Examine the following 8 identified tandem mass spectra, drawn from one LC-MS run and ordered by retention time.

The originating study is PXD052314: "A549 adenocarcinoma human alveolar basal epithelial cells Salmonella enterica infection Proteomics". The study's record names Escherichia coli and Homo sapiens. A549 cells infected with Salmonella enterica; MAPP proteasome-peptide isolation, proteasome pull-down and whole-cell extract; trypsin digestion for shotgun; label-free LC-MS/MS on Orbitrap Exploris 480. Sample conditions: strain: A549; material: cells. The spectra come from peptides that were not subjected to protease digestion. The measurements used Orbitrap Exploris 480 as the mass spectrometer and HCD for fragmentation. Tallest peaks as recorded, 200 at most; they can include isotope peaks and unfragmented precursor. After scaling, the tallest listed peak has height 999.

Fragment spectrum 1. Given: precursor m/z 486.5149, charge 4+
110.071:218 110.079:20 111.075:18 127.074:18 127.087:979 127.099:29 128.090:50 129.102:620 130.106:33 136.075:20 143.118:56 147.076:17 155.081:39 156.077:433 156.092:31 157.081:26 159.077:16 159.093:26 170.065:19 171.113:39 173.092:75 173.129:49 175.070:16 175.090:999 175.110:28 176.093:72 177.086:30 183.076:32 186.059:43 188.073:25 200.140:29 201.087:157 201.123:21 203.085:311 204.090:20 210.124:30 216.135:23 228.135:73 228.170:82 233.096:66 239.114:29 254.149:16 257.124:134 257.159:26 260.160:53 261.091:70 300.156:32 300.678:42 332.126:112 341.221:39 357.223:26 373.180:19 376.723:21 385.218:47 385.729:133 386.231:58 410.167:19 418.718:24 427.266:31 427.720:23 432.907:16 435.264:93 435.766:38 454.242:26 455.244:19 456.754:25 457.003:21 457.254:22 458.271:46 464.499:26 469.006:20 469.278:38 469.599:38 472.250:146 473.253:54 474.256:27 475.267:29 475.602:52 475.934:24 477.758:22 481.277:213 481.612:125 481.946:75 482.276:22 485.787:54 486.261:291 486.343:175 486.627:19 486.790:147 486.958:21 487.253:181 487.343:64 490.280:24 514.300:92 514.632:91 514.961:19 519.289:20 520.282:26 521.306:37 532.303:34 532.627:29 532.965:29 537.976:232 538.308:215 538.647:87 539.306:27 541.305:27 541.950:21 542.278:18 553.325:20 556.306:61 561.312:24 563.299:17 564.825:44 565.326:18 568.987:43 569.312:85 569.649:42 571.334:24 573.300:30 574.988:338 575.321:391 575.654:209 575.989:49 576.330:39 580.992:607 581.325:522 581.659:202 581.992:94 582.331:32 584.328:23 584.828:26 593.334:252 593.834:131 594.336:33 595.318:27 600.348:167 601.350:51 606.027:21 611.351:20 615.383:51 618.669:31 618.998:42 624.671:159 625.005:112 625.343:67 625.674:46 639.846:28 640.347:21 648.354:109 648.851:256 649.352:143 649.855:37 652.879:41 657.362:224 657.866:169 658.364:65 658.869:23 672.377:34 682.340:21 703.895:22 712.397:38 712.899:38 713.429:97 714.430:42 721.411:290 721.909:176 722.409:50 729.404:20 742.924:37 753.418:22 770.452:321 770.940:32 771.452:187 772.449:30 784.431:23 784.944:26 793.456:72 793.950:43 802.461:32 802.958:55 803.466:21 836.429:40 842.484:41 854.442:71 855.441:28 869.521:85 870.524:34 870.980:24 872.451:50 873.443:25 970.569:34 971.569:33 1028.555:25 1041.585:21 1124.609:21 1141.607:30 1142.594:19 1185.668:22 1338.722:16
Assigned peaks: imm(H) (110.071) | imm(H) isotope (111.075) | internal AV-CO (143.118) | internal AT-H2O (155.081) | y1 (156.077) | y1 isotope (157.081) | internal SA (159.077) | internal AV (171.113) | internal AT (173.092) | internal TV-CO (173.129) | a2 (175.090) | a2 isotope (176.093) | internal EA-H2O (183.076) | internal EA (201.087) | internal TV (201.123) | b2 (203.085) | b2 isotope (204.090) | internal KS (216.135) | internal VK (228.170) | internal ME-CO (233.096) | y2-H2O (239.114) | y2 (257.124) | internal KQ (257.159) | internal ME (261.091) | internal EAV (300.156) | y5++ (300.678) | b3 (332.126) | y6++ (357.223) | y7-H2O++ (376.723) | y3 (385.218) | y7++ (385.729) | y7++ isotope (386.231) | internal AVKQ (427.266) | y8++ (435.264) | y8++ isotope (435.766) | y4-H2O (454.242) | y4 (472.250) | y4 isotope (473.253) | y4 2nd isotope (474.256) | y14+++ (481.277) | y14+++ isotope (481.612) | y14+++ 2nd isotope (481.946) | y14+++ 3rd isotope (482.276) | y15+++ (514.300) | y15+++ isotope (514.632) | y15+++ 2nd isotope (514.961) | b16+++ (520.282) | y10++ (521.306) | y16+++ (537.976) | y16+++ isotope (538.308) | y16+++ 2nd isotope (538.647) | y11-NH3++ (556.306) | y11++ (564.825) | y11++ isotope (565.326) | y17+++ (580.992) | y17+++ isotope (581.325) | y17+++ 2nd isotope (581.659) | y17+++ 3rd isotope (581.992) | y12-H2O++ (584.328) | y12-H2O++ isotope (584.828) | y12++ (593.334) | y12++ isotope (593.834) | y12++ 2nd isotope (594.336) | y5 (600.348) | y5 isotope (601.350) | y18+++ (624.671) | y18+++ isotope (625.005) | y18+++ 2nd isotope (625.343) | y18+++ 3rd isotope (625.674) | y13-H2O++ (648.354) | y13-NH3++ (648.851) | y13-NH3++ isotope (649.352) | y13-NH3++ 2nd isotope (649.855) | y13++ (657.362) | y13++ isotope (657.866) | y13++ 2nd isotope (658.364) | y13++ 3rd isotope (658.869) | y14-H2O++ (712.397) | y14-H2O++ isotope (712.899) | y6 (713.429) | y6 isotope (714.430) | y14++ (721.411) | y14++ isotope (721.909) | y14++ 2nd isotope (722.409) | y7-NH3 (753.418) | y7 (770.452) | y15++ (770.940) | y7 isotope (771.452) | y7 2nd isotope (772.449) | y8 (869.521) | y8 isotope (870.524) | y17++ (870.980) | y9 (970.569) | y9 isotope (971.569) | y12 (1185.668)
Sequence: AMEAVKQGSATVGLKSKTH (99%)
Backbone bonds with an ion: 18 of 18; Measured neutral mass: 1942.030 Da

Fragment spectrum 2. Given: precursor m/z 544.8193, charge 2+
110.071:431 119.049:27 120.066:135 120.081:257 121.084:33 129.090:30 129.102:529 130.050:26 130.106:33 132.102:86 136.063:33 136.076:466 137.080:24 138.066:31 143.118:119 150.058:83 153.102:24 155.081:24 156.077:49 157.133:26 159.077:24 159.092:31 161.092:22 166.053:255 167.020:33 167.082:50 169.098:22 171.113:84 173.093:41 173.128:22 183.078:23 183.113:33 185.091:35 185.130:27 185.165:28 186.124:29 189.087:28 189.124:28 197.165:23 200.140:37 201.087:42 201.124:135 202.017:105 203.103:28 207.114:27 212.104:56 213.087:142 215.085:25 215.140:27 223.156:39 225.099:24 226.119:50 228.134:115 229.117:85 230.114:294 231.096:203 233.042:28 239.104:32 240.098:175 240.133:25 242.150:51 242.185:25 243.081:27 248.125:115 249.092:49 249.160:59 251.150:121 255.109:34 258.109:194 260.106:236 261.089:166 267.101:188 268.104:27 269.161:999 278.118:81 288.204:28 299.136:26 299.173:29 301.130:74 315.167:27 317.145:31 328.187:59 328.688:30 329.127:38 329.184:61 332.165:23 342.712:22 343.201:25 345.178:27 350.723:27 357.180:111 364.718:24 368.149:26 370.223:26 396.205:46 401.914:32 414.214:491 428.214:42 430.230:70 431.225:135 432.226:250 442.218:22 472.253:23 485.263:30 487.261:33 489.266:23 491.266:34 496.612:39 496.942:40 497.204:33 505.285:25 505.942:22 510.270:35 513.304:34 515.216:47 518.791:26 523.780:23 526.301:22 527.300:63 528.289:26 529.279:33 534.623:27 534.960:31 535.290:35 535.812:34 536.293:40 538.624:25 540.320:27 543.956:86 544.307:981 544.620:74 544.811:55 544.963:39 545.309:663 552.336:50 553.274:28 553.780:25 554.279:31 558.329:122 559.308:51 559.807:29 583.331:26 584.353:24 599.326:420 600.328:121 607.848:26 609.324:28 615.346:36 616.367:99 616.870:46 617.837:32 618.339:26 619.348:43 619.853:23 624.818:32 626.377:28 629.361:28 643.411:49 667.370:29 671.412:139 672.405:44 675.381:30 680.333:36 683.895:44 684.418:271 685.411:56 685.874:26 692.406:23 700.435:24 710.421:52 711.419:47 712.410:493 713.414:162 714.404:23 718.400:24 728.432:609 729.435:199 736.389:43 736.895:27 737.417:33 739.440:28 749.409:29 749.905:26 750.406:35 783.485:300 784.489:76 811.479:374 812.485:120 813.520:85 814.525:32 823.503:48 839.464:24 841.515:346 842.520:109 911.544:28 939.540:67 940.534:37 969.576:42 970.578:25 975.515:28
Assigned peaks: y1 (120.066) | y2-H2O (230.114) | y2-NH3 (231.096) | b2 (242.185) | y2 (248.125) | y3-H2O (343.201) | b8++ (364.718) | y5-H2O (513.304) | p-H2O++ (535.812) | b6-H2O (540.320) | b6 (558.329) | a7 (643.411) | b7 (671.412) | a8 (700.435) | b8-H2O (710.421) | b8-H2O isotope (711.419) | b8 (728.432) | b8 isotope (729.435) | a9 (813.520) | a9 isotope (814.525) | b9-H2O (823.503) | b9 (841.515) | b9 isotope (842.520) | b10 (969.576) | b10 isotope (970.578)
Sequence: KLGSTAIGIQT (95%)
Backbone bonds with an ion: 6 of 10; Measured neutral mass: 1087.624 Da

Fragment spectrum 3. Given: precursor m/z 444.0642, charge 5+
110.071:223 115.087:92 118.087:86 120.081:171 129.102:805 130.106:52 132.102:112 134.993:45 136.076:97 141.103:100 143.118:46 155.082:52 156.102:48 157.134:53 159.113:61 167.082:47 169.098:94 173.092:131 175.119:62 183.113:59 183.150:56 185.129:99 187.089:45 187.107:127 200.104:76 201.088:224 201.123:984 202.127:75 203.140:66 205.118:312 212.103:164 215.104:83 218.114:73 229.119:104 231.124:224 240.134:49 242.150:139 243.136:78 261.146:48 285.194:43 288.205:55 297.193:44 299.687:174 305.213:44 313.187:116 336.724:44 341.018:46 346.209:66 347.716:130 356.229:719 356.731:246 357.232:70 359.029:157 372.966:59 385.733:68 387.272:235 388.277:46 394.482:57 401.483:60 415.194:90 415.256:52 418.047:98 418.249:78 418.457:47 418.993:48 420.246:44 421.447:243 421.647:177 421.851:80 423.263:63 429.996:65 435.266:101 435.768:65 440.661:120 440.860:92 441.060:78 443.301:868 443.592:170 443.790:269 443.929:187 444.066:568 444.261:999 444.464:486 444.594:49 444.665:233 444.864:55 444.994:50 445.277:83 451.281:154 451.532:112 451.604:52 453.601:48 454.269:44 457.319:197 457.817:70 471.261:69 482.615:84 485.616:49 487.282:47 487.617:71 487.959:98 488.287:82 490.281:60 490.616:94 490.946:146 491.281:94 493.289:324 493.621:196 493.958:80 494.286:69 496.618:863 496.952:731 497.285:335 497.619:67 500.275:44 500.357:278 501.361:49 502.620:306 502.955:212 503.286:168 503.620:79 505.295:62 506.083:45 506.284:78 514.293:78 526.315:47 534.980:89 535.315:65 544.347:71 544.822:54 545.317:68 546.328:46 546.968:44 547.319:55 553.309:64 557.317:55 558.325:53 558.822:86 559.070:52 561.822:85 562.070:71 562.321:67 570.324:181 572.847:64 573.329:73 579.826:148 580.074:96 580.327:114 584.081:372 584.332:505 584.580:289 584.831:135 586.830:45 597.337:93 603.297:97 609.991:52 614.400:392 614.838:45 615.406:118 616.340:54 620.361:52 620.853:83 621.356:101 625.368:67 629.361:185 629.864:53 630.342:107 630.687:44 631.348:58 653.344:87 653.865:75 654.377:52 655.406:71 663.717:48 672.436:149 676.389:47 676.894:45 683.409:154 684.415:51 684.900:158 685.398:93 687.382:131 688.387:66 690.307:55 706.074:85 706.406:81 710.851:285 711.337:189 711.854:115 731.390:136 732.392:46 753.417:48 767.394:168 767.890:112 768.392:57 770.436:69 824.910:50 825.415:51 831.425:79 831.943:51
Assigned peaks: imm(H) (110.071) | y1 (132.102) | y2 (288.205) | y6-NH3++ (347.716) | y6++ (356.229) | y6++ isotope (356.731) | y6++ 2nd isotope (357.232) | y3 (387.272) | y3 isotope (388.277) | b3 (415.194) | p-NH3^5 (440.661) | p-NH3^5 isotope (440.860) | p-NH3^5 2nd isotope (441.060) | p^5 (444.066) | y4 (500.357) | y4 isotope (501.361) | b12+++ (502.620) | b12+++ isotope (502.955) | b12+++ 2nd isotope (503.286) | b12+++ 3rd isotope (503.620) | y5 (614.400) | y5 isotope (615.406) | b10++ (620.853) | b10++ isotope (621.356) | b11-NH3++ (676.389) | b11-NH3++ isotope (676.894) | b11++ (684.900) | b11++ isotope (685.398)
Sequence: EREARICRLLKHPNIVRL (98%)
Backbone bonds with an ion: 9 of 17; Measured neutral mass: 2215.285 Da

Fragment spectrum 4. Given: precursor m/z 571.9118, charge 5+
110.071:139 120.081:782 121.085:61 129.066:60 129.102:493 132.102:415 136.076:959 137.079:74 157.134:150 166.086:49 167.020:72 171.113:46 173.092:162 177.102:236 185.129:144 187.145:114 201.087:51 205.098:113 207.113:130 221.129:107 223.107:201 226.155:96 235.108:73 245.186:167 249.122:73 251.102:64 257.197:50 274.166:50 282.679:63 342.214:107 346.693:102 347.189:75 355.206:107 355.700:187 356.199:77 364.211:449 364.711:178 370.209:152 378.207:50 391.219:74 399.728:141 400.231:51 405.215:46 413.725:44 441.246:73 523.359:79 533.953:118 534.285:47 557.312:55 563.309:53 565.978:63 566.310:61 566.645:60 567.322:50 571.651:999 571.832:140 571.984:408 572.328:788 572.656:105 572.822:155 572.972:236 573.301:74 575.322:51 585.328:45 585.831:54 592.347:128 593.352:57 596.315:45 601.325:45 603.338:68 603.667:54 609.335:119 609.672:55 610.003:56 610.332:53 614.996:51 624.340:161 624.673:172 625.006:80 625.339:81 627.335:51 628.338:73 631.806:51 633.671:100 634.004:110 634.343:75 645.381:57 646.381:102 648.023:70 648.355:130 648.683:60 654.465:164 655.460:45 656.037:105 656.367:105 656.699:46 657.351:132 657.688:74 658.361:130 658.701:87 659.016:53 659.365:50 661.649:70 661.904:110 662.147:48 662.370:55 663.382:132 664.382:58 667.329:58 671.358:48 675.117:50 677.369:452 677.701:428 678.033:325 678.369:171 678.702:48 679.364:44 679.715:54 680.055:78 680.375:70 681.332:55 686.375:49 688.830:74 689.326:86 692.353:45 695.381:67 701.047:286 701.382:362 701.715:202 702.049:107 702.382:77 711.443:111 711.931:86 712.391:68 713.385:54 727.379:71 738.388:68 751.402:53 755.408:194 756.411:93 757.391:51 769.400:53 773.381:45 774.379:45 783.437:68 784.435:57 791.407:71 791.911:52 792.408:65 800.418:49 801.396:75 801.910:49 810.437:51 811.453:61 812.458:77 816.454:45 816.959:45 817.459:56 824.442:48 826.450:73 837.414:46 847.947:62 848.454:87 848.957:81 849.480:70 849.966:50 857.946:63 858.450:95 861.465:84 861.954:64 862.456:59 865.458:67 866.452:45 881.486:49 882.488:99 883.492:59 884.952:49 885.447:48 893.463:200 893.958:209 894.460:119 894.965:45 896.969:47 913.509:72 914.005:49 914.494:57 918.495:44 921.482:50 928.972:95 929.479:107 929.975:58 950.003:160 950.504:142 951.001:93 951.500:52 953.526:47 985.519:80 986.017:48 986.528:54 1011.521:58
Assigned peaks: imm(H) (110.071) | imm(F) (120.081) | imm(F) isotope (121.085) | b2++ (129.102) | y1 (132.102) | imm(Y) (136.076) | imm(Y) isotope (137.079) | b3-NH3++ (171.113) | y2 (245.186) | b2 (257.197) | b6++ (378.207) | b7-NH3++ (405.215) | b7++ (413.725) | internal PKIAL (523.359) | b5-NH3 (575.322) | b5 (592.347) | b5 isotope (593.352) | y15+++ (609.335) | y15+++ isotope (609.672) | y15+++ 2nd isotope (610.003) | y15+++ 3rd isotope (610.332) | y6 (654.465) | y17+++ (677.369) | y17+++ isotope (677.701) | y17+++ 2nd isotope (678.033) | y17+++ 3rd isotope (678.369) | y18+++ (701.047) | y18+++ isotope (701.382) | y18+++ 2nd isotope (701.715) | y18+++ 3rd isotope (702.049) | y12++ (711.443) | b6-NH3 (738.388) | b6 (755.408) | b6 isotope (756.411) | b7 (826.450) | b8-H2O (865.458) | y15++ (913.509) | y15++ isotope (914.005)
Sequence: KKTFSYAGFEM[+15.9949]QPKKYHNPKIALL (90%)
Backbone bonds with an ion: 9 of 23; Measured neutral mass: 2854.523 Da

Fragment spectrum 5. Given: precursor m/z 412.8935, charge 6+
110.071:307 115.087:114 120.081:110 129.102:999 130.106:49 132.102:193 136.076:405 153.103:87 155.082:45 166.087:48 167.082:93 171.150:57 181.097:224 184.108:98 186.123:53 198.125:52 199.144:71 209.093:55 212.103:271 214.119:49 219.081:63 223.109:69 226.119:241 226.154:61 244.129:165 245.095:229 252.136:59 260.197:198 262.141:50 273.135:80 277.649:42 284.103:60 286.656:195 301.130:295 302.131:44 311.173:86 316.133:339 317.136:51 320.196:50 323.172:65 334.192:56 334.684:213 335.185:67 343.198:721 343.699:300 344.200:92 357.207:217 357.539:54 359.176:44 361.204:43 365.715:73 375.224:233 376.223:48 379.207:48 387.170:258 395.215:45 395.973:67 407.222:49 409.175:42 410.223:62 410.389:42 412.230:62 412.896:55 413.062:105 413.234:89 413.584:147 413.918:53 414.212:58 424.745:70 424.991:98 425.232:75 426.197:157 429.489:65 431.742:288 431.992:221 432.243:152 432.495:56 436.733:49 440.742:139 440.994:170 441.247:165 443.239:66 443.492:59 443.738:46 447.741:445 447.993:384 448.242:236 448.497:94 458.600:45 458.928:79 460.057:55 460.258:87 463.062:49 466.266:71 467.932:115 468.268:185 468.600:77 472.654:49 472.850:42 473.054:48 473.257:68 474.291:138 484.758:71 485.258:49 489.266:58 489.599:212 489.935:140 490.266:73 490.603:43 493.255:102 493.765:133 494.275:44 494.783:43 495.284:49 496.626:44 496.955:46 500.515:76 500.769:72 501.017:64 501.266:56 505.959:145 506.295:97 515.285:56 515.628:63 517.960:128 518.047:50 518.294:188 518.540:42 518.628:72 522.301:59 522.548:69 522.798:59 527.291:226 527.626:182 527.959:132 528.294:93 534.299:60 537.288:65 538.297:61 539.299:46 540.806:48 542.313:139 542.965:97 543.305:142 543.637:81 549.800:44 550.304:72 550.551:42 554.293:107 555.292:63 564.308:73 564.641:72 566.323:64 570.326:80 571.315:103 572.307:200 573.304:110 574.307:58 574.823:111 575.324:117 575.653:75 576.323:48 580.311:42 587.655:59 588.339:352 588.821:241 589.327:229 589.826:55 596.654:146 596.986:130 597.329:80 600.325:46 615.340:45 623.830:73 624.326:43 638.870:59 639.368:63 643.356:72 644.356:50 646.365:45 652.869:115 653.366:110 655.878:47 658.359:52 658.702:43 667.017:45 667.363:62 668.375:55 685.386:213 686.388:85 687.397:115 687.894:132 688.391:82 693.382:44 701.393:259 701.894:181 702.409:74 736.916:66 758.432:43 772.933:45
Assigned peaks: imm(H) (110.071) | imm(F) (120.081) | y1 (132.102) | imm(Y) (136.076) | b2-CH4SO (181.097) | b2 (245.095) | b3-CH4SO (252.136) | y2 (260.197) | internal PNV (311.173) | b3 (316.133) | b3 isotope (317.136) | b4-CH4SO (323.172) | y6-H2O++ (334.192) | y6-NH3++ (334.684) | y6-NH3++ isotope (335.185) | y6++ (343.198) | y6++ isotope (343.699) | y6++ 2nd isotope (344.200) | a4 (359.176) | y3 (375.224) | b4 (387.170) | p^6 (412.896) | p^6 isotope (413.062) | internal IYH (414.212) | internal PNVD (426.197) | y4 (474.291) | y8++ (493.255) | internal TKIY (506.295) | internal KIYH (542.313) | y9++ (549.800) | internal PNVDK (554.293) | internal PNVDK isotope (555.292) | y5-H2O (570.326) | y5-NH3 (571.315) | y5 (588.339) | b15+++ (596.654) | b15+++ isotope (596.986) | b11++ (623.830) | b11++ isotope (624.326) | b17+++ (667.017) | y6 (685.386) | y6 isotope (686.388) | b7-H2O (693.382)
Sequence: PM[+15.9949]AAPKVRFMTKIYHPNVDKL (99%)
Backbone bonds with an ion: 12 of 20; Measured neutral mass: 2471.317 Da

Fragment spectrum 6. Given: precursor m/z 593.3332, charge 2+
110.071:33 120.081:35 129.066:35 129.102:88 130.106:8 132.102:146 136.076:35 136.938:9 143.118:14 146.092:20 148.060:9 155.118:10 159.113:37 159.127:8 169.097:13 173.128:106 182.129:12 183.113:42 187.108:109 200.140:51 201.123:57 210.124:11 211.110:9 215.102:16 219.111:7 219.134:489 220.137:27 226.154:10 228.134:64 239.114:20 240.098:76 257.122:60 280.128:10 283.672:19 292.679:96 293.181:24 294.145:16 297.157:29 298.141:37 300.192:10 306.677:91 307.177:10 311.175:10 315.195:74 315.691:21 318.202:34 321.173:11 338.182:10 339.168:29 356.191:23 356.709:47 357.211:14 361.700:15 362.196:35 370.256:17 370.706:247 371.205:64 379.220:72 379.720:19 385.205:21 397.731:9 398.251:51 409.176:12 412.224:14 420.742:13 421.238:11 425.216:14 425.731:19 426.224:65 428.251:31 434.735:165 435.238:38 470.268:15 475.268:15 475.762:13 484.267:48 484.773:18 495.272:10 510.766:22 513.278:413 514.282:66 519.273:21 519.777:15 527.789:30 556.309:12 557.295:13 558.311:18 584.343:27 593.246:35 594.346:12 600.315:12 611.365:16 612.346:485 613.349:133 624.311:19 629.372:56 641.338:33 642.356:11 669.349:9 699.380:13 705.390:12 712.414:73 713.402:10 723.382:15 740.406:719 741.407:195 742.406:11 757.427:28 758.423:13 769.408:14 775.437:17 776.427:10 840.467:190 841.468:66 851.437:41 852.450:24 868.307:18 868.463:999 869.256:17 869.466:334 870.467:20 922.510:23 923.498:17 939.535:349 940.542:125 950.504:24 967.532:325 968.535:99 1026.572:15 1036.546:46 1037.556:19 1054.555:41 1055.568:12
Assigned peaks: y1 (132.102) | internal VS-CO (159.113) | internal VS-H2O (169.097) | internal VS (187.108) | internal VQ-CO (200.140) | y2-H2O (201.123) | internal DV (215.102) | y2 (219.134) | y2 isotope (220.137) | internal VQ (228.134) | internal QQ (257.122) | y3-H2O (300.192) | b6++ (306.677) | b6++ isotope (307.177) | y3 (318.202) | internal VQQ (356.191) | b7-H2O++ (361.700) | b7-NH3++ (362.196) | a4 (370.256) | b7++ (370.706) | b7++ isotope (371.205) | internal GIDV (385.205) | b4 (398.251) | b8-H2O++ (425.731) | b8-NH3++ (426.224) | y4-H2O (428.251) | b8++ (434.735) | b8++ isotope (435.238) | b9-H2O++ (475.268) | b9++ (484.267) | b9++ isotope (484.773) | b5-H2O (495.272) | b5 (513.278) | b5 isotope (514.282) | b10-NH3++ (519.273) | b10-NH3++ isotope (519.777) | b10++ (527.789) | y5-H2O (556.309) | y5-NH3 (557.295) | b6 (612.346) | b6 isotope (613.349) | a7 (712.414) | b7-NH3 (723.382) | b7 (740.406) | b7 isotope (741.407) | b7 2nd isotope (742.406) | a8 (840.467) | a8 isotope (841.468) | b8-NH3 (851.437) | b8 (868.463) | b8 isotope (869.466) | b8 2nd isotope (870.467) | a9 (939.535) | a9 isotope (940.542) | b9-NH3 (950.504) | b9 (967.532) | b9 isotope (968.535) | a10 (1026.572) | b10-H2O (1036.546) | b10-H2O isotope (1037.556) | b10 (1054.555)
Sequence: ARGIDVQQVSL (95%)
Backbone bonds with an ion: 7 of 10; Measured neutral mass: 1184.652 Da

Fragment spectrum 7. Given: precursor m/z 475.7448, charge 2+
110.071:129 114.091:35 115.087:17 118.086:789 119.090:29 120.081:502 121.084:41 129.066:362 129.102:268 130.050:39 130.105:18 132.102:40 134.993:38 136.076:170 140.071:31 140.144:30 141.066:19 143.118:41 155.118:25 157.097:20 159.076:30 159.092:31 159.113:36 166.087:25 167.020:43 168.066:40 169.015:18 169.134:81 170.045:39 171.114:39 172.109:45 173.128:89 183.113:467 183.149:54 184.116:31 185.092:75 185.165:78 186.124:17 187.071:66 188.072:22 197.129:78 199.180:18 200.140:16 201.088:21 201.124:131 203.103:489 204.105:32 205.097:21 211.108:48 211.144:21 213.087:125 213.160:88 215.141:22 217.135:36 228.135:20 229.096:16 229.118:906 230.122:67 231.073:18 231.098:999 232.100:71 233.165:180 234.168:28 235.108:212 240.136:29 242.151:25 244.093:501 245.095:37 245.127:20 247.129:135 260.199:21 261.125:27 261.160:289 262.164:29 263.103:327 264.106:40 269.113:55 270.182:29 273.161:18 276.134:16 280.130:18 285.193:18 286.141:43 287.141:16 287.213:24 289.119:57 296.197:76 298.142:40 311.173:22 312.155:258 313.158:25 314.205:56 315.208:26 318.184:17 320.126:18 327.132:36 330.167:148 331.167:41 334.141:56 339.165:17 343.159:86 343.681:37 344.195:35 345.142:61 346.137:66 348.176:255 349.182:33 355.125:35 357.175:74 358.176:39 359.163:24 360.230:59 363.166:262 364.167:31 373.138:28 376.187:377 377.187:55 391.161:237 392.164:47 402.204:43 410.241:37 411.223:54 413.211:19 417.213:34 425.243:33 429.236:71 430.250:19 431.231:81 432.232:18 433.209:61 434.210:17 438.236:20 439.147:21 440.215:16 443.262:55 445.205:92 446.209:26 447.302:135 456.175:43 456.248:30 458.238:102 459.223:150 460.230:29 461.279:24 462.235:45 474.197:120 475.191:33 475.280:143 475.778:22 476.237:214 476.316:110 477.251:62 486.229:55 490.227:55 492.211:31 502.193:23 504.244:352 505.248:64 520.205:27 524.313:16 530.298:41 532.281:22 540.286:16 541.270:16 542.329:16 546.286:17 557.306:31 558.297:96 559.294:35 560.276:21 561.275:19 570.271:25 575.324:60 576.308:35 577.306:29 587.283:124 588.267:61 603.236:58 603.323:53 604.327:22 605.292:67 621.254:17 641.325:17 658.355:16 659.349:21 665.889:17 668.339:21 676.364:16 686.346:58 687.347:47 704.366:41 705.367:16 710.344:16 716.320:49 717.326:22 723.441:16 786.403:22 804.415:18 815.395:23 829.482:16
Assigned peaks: y1 (118.086) | y1 isotope (119.090) | imm(F) (120.081) | imm(F) isotope (121.084) | b2 (129.066) | y2-H2O (229.118) | y2-H2O isotope (230.122) | b3 (244.093) | b3 isotope (245.095) | y2 (247.129) | internal LVT-H2O (296.197) | internal LVT (314.205) | internal LVT isotope (315.208) | y3-H2O (330.167) | y3-H2O isotope (331.167) | internal ADF (334.141) | y3 (348.176) | y3 isotope (349.182) | internal FLV (360.230) | a4 (363.166) | a4 isotope (364.167) | internal DFL (376.187) | internal DFL isotope (377.187) | b4 (391.161) | b4 isotope (392.164) | y4-H2O (429.236) | internal FLVT (461.279) | b5 (504.244) | b5 isotope (505.248) | a7 (676.364) | b7-H2O (686.346) | b7-H2O isotope (687.347) | b7 (704.366) | b7 isotope (705.367) | y7-H2O (804.415) | b8-H2O (815.395)
Sequence: GADFLVTEV (98%)
Backbone bonds with an ion: 7 of 8; Measured neutral mass: 949.475 Da

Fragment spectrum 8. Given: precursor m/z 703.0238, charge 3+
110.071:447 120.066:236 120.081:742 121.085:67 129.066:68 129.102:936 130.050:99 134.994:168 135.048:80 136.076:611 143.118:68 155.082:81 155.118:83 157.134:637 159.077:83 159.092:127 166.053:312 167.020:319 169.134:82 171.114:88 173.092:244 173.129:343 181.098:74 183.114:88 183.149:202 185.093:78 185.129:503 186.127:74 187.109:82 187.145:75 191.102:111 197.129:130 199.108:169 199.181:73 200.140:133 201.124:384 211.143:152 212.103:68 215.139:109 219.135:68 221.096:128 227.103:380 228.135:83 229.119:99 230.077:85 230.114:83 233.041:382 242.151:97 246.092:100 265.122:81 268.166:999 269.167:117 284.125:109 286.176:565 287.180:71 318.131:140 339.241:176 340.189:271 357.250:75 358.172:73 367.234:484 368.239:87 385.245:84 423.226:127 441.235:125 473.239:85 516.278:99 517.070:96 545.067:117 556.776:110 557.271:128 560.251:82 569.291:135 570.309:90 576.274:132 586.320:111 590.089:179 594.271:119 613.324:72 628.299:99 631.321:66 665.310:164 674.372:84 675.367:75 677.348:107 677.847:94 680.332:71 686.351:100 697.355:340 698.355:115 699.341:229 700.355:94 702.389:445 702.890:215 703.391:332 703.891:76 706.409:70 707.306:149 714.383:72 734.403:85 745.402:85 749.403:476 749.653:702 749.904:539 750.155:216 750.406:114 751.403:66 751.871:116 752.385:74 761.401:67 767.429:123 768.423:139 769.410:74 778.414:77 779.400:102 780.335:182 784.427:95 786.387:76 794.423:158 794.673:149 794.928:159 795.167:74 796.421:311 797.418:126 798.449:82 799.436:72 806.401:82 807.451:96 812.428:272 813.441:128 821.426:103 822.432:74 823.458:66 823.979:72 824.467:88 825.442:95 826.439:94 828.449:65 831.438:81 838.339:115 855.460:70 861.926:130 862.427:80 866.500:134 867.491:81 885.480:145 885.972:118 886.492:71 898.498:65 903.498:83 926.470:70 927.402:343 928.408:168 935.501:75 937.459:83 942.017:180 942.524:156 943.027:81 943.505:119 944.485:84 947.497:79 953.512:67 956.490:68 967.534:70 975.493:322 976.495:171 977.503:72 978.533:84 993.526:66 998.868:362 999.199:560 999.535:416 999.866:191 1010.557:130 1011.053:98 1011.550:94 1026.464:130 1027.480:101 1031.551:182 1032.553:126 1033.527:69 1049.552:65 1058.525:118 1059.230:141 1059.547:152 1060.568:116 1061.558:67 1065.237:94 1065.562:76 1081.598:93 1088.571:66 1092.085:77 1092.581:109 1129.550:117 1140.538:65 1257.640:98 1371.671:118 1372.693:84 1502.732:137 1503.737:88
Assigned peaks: imm(F) (120.081) | imm(F) isotope (121.085) | a2 (157.134) | b2 (185.129) | y2 (221.096) | b3-H2O (268.166) | b3-H2O isotope (269.167) | b3 (286.176) | b3 isotope (287.180) | internal PEL (340.189) | a4 (357.250) | internal TQQ (358.172) | b4-H2O (367.234) | b4-H2O isotope (368.239) | b4 (385.245) | internal PELT (441.235) | internal PELTQ (569.291) | y5 (594.271) | y6 (665.310) | p-NH3+++ (697.355) | b7-H2O (706.409) | y7 (780.335) | b8-H2O (807.451) | b15-H2O++ (812.428) | y15++ (861.926) | y15++ isotope (862.427) | y8 (927.402) | y8 isotope (928.408) | b9-H2O (935.501) | b9 (953.512) | y9 (1026.464) | b10 (1081.598)
Sequence: ALTVPELTQQVFDAKNMMA (99%)
Backbone bonds with an ion: 10 of 18; Measured neutral mass: 2106.050 Da